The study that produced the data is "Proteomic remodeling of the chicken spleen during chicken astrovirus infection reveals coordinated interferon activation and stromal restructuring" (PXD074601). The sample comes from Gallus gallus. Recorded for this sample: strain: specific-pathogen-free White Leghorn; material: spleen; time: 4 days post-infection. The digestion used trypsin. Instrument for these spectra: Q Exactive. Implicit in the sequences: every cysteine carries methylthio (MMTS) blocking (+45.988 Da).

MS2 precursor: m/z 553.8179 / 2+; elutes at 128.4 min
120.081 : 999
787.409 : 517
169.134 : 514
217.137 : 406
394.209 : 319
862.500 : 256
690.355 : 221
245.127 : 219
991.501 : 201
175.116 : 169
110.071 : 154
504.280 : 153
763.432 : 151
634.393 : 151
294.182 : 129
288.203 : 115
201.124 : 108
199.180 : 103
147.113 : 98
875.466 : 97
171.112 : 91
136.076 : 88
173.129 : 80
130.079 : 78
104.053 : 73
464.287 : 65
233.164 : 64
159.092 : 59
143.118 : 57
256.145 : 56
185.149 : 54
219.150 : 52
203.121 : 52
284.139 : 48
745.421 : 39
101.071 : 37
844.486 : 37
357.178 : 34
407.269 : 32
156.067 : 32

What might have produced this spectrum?
LMVEGLGIFK (almost certain)

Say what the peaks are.
immonium M 104.053; immonium F 120.081; internal GL-CO 143.118; y1 147.113; internal GL 171.112; a2 217.137; b2 245.127; y2 294.182; internal EGLG 357.178; y3 407.269; y4 464.287; y6 634.393; y7-H2O 745.421; y7 763.432; y8-H2O 844.486; y8 862.500

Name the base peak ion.
m/z 120.081 is identified as immonium F, representing the immonium ion of phenylalanine.